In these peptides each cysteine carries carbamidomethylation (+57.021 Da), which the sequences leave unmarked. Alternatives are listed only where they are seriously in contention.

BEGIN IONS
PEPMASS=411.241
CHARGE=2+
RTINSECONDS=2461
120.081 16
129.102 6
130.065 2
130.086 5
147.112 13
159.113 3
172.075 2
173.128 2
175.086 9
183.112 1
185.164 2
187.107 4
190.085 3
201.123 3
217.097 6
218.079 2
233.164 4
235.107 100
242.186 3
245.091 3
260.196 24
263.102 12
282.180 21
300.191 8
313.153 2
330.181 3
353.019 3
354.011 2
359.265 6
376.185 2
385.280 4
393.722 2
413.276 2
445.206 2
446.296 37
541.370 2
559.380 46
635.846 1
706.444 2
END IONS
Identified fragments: {"y1+": 147.112, "y2+": 260.196, "y3+": 359.265, "y4+": 446.296, "y5+": 559.380, "y6+": 706.444, "b2+": 263.102, "b3+": 376.185, "y1-H2O+": 129.102, "y1-NH3+": 130.086, "y2-H2O+": 242.186, "y5-H2O+": 541.370, "b2-H2O+": 245.091, "b4-H2O+": 445.206, "a2+": 235.107, "int. SV-CO": 159.113, "int. IS-CO": 173.128, "int. IS-H2O": 183.112, "int. SV": 187.107, "int. IS": 201.123, "int. ISV-H2O": 282.180, "int. ISV": 300.191, "int. ISVI": 413.276, "imm. F": 120.081}
Ranking:
- DFISVIK, 0.99
Modified residues: none
Matched intensity: 87%
Bond coverage: 6 of 6
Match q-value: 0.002
Order taken from the database: none

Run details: Protein cleavage by trypsin. The instrument was LTQ Orbitrap Elite, and the fragmentation method was HCD.